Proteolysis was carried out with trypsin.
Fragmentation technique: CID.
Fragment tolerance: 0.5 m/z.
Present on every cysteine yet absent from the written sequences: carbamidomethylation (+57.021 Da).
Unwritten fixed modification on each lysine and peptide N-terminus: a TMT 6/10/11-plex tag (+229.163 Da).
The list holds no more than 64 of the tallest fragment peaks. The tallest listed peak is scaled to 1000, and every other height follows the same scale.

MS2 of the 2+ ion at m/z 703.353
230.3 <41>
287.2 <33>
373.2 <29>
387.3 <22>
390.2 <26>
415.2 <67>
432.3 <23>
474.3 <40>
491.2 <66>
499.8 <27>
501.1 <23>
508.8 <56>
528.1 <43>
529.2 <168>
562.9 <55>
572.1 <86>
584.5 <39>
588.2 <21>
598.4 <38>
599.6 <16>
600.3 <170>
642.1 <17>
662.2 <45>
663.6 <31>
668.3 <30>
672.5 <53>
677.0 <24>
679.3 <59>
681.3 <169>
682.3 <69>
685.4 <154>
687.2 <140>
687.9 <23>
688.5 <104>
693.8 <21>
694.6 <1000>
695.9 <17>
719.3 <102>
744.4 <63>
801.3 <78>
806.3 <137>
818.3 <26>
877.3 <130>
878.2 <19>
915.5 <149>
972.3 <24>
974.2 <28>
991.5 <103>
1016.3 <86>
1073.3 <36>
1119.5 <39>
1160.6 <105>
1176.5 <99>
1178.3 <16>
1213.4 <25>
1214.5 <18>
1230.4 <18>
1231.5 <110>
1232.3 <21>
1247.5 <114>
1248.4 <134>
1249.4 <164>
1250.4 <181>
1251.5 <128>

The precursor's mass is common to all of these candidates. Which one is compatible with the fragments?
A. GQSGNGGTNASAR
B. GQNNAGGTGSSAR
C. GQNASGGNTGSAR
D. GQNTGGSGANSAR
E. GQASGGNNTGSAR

Answer: C
Matches among the b and y ions: 7 for A, 9 for B, 20 for C, 13 for D and 14 for E.

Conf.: high, 99%
Ions assigned: 390.2 y4; 491.2 y5; 662.2 y7; 719.3 y8; 806.3 y9; 877.3 y10; 991.5 y11; 1119.5 y12; 287.2 b1; 415.2 b2; 529.2 b3; 600.3 b4; 687.2 b5; 744.4 b6; 801.3 b7; 915.5 b8; 1016.3 b9; 1073.3 b10; 1160.6 b11; 1231.5 b12; 373.2 y4-NH3; 474.3 y5-NH3; 588.2 y6-NH3; 1213.4 b12-H2O; 387.3 a2; 572.1 a4; 694.6 precursor-H2O++; 878.2 y10 isotope